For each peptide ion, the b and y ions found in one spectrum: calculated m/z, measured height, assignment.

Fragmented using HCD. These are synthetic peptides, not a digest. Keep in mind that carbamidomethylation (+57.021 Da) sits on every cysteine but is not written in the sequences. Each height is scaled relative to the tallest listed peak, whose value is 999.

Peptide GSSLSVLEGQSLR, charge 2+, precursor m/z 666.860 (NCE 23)
175.119|165 y1
232.093|62 b3
288.203|79 y2
345.177|108 b4
345.182|108 y6^2
375.235|136 y3
432.209|153 b5
451.259|48 y8^2
503.294|149 y4
531.277|187 b6
551.317|101 y10^2
560.315|669 y5
594.833|62 y11^2
644.361|151 b7
689.358|718 y6
773.404|129 b8
802.442|999 y7
901.510|300 y8
988.542|538 y9

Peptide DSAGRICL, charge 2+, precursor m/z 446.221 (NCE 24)
132.102|216 y1
203.066|534 b2
292.133|279 y2
309.673|16 y5^2
331.125|14 b4
345.192|257 y6^2
380.674|151 b7^2
388.708|145 y7^2
405.217|50 y3
487.226|116 b5
561.318|49 y4
600.310|195 b6
618.339|833 y5
689.376|999 y6
760.341|160 b7
776.408|18 y7

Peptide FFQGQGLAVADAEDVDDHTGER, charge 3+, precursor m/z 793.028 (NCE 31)
175.119|387 y1
295.144|731 b2
300.148|163 y5^2
361.183|200 y3
423.203|414 b3
462.231|410 y4
464.710|116 y8^2
480.224|206 b4
522.223|149 y9^2
586.744|139 y10^2
599.290|743 y5
622.263|403 y11^2
679.776|415 y12^2
714.317|539 y6
715.295|999 y13^2
764.829|626 y14^2
800.348|884 y15^2
829.344|563 y7
856.890|225 y16^2
885.400|898 y17^2
928.412|363 y8
949.430|143 y18^2
977.940|728 y19^2
1041.970|172 y20^2
1043.439|555 y9
1172.481|517 y10
1243.519|404 y11
1358.546|640 y12
1429.583|885 y13
1528.651|387 y14
1599.688|179 y15

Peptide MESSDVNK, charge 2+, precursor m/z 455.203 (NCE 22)
147.113|16 y1
261.090|518 b2
261.156|44 y2
348.122|25 b3
360.224|21 y3
475.251|19 y4
550.181|21 b5
562.283|91 y5
649.315|999 y6
778.358|382 y7

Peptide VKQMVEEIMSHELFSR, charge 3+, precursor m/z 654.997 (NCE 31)
175.119|138 y1
228.171|506 b2
262.151|42 y2
356.229|362 b3
394.706|166 y6^2
409.219|118 y3
438.222|140 y7^2
487.270|85 b4
503.742|94 y8^2
522.303|301 y4
560.284|158 y9^2
624.806|152 y10^2
651.346|377 y5
689.327|316 y11^2
721.344|46 b12^2
738.861|421 y12^2
788.405|315 y6
804.381|748 y13^2
844.423|115 b7
851.421|120 b14^2
868.411|999 y14^2
875.437|586 y7
932.458|141 y15^2
957.507|49 b8
1006.477|530 y8
1119.562|174 y9
1248.604|131 y10
1377.647|166 y11
1476.715|54 y12

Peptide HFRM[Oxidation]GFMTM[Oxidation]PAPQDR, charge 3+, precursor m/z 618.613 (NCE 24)
175.119|89 y1
342.177|141 y6^2
462.204|84 b7^2
512.728|211 b8^2
515.257|286 y4
586.246|664 b9^2
670.291|174 b11^2
683.347|999 y6
858.886|64 y14^2

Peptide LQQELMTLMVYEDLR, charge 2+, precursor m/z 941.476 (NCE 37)
175.119|311 y1
242.150|303 b2
288.203|999 y2
370.208|100 b3
403.230|118 y3
499.251|70 b4
695.336|228 y5
794.404|80 y6
925.445|256 y7
1038.529|128 y8
1139.577|430 y9
1270.617|350 y10
1383.701|219 y11
1640.802|129 y13

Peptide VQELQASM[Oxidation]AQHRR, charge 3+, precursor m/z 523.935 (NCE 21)
228.134|241 b2
357.177|47 b3
451.225|20 y7^2
470.261|29 b4
486.743|48 y8^2
550.773|113 y9^2
607.315|185 y10^2
671.836|999 y11^2
698.344|7 b12^2
735.865|148 y12^2

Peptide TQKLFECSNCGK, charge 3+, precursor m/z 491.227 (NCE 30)
147.113|373 y1
204.134|255 y2
230.114|418 b2
363.139|265 y6^2
364.165|289 y3
374.205|115 b6^2
454.221|84 b7^2
471.293|146 b4
478.208|448 y4
565.240|999 y5
621.784|883 y10^2
685.813|166 y11^2
725.271|782 y6
747.404|140 b6
854.313|227 y7
1001.382|271 y8
1114.466|176 y9

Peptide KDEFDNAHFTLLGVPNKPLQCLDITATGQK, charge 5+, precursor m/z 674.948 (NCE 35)
147.113|251 y1
244.129|61 b2
275.171|74 y2
303.166|24 y6^2
332.193|269 y3
359.708|22 y7^2
433.241|337 y4
479.207|268 b8^2
504.278|397 y5
552.741|179 b9^2
595.317|58 y16^3
603.265|749 b10^2
605.325|711 y6
635.267|42 b5
647.347|40 y18^3
659.807|423 b11^2
675.346|999 b18^3
716.349|211 b12^2
718.409|307 y7
722.877|108 y13^2
744.859|726 b13^2
786.924|79 y14^2
794.394|197 b14^2
833.436|451 y8
843.946|41 y15^2
892.472|271 y16^2
946.520|100 y9
957.406|76 b8
1106.551|61 y10
1444.746|100 y13
1587.780|40 b14

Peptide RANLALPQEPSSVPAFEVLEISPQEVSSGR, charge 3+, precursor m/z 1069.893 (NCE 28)
175.119|20 y1
228.146|6 b2
232.140|23 y2
319.172|38 y3
368.727|7 b7^2
406.204|118 y4
430.217|47 y8^2
432.756|8 b8^2
455.272|22 b4
473.733|12 y9^2
497.277|32 b9^2
505.273|75 y5
526.310|94 b5
545.804|7 b10^2
589.320|7 b11^2
632.836|7 b12^2
634.315|42 y6
639.394|830 b6
682.370|29 b13^2
730.896|19 b14^2
736.446|12 b7
762.374|22 y7
766.415|16 b15^2
839.949|39 b16^2
859.427|710 y8
864.505|70 b8
874.447|8 y16^2
904.471|88 b17^2
922.973|15 y17^2
946.459|999 y9
954.005|75 b18^2
993.548|337 b9
1010.547|34 b19^2
1059.539|389 y20^2
1059.543|389 y10
1075.068|20 b20^2
1108.066|7 y21^2
1131.610|7 b21^2
1172.587|8 y22^2
1175.126|11 b22^2
1177.632|19 b11
1188.585|359 y11
1264.664|47 b12
1285.143|11 y24^2
1301.670|227 y12
1363.733|495 b13
1400.738|65 y13
1401.737|43 b26^2
1529.781|44 y14
1531.823|37 b15
1676.849|11 y15
1678.891|16 b16
1747.886|12 y16
1807.934|28 b17
1844.939|108 y17
1907.002|13 b18

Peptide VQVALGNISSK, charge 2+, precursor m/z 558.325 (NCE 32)
147.113|29 y1
228.134|999 b2
234.145|36 y2
303.166|7 y6^2
321.177|123 y3
327.203|169 b3
359.708|12 y7^2
395.227|20 y8^2
398.240|59 b4
434.261|44 y4
444.761|5 y9^2
508.790|8 y10^2
511.324|7 b5
548.304|31 y5
568.345|28 b6
605.325|262 y6
682.388|3 b7
718.409|182 y7
789.446|370 y8
795.472|2 b8
888.515|512 y9
1016.573|10 y10

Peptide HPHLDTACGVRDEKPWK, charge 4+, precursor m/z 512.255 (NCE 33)
147.113|499 y1
186.593|86 b3^2
235.119|999 b2
243.135|99 b4^2
300.648|960 b5^2
333.192|100 y2
344.195|71 y5^2
351.172|359 b6^2
372.178|508 b3
386.690|98 b7^2
425.549|80 y10^3
430.245|543 y3
557.804|230 y9^2
600.289|136 b5
604.633|267 y15^3
633.969|92 b16^3
636.984|271 y16^3
637.819|731 y10^2
673.338|519 y11^2
687.382|69 y5
723.862|608 y12^2
772.374|225 b7
781.375|526 y13^2
802.409|338 y6
837.917|308 y14^2
906.446|59 y15^2

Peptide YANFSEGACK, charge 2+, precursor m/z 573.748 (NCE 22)
147.113|49 y1
235.108|624 b2
307.143|79 y2
349.151|326 b3
378.181|27 y3
399.676|17 y7^2
435.202|165 y4
456.698|206 y8^2
492.216|44 y9^2
496.219|120 b4
564.245|172 y5
583.251|32 b5
651.277|694 y6
712.294|20 b6
769.315|6 b7
798.345|405 y7
840.352|15 b8
912.388|999 y8
983.425|247 y9
1000.383|23 b9